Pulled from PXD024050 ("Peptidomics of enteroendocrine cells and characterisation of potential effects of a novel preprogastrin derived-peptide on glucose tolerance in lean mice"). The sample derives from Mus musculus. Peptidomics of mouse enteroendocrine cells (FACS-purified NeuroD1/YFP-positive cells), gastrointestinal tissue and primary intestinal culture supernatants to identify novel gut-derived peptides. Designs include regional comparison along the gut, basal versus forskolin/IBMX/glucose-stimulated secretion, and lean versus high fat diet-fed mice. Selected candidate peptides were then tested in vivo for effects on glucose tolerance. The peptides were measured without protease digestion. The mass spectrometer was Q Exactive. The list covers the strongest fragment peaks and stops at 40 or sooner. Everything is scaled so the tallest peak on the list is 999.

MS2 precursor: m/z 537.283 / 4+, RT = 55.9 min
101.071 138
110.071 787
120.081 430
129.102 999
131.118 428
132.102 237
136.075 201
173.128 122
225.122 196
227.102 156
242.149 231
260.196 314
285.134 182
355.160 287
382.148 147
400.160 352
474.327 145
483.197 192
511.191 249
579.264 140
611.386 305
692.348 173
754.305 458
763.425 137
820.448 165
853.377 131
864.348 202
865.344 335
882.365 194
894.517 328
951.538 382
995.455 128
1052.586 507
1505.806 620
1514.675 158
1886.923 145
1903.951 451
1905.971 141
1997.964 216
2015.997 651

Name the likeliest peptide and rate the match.
LQDFHPEQVTGPWHTLKL
Reliability: 99%

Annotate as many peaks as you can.
immonium Q (101.071); immonium H (110.071); immonium F (120.081); y1 (132.102); b2-NH3 (225.122); int PE (227.102); b2 (242.149); y2 (260.196); int FH (285.134); int PEQ (355.160); int DFH (400.160); y4 (474.327); y5 (611.386); int PWHTLK (763.425); y7 (894.517); y8 (951.538); b8 (995.455); y9 (1052.586); y13 (1505.806); b16 (1886.923); b17-NH3 (1997.964); y17-NH3 (2015.997)

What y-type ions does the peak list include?
y1, y2, y4, y5, y7, y8, y9 and y13.

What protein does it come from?
Lipocalin 11 (Lcn11, A2BHR2), residues 25 to 42.

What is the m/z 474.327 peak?
m/z: 474.327 | Ion: y4 | Description: the last 4 residues (TLKL), charge 1+

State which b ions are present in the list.
b2, b8 and b16.